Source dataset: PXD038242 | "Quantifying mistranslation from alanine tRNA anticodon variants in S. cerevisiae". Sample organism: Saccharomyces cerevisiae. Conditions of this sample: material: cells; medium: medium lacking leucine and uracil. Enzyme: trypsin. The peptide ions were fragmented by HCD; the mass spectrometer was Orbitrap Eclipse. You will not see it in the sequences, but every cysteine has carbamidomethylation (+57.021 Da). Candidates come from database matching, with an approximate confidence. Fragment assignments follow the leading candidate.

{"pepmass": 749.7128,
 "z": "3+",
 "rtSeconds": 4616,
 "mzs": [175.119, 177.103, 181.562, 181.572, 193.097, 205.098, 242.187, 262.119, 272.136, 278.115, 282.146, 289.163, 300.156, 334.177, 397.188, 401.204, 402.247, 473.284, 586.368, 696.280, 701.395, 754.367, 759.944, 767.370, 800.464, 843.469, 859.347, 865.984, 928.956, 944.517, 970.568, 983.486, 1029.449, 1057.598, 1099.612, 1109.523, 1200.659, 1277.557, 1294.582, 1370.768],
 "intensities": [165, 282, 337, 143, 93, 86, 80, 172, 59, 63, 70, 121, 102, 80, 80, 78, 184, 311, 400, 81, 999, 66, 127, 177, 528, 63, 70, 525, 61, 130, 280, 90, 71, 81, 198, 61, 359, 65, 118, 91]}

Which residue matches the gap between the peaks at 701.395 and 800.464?
Gap: 99.069 | Match: valine (V) | Residue mass: 99.068

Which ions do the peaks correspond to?
mz,ion
175.119,y1
289.163,y2
402.247,y3
473.284,y4
586.368,y5
701.395,y6
800.464,y7
970.568,y8
1099.612,y9
1200.659,y10
1370.768,y11
205.098,b2
262.119,b3
1277.557,b11
272.136,y2-NH3
696.280,b7-H2O
859.347,b8-H2O
1029.449,b9-H2O
177.103,a2
278.115,internal-GYG
282.146,internal-EK(ac)-H2O
300.156,internal-EK(ac)
334.177,internal-YK(ac)
401.204,internal-K(ac)TE

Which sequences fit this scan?
GFGYGTMYK(ac)TEK(ac)VDLALNR
Conf.: 90%

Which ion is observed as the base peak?
m/z 701.395: y6, the last 6 residues (DLALNR), charge 1+.

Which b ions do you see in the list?
b2, b3 and b11.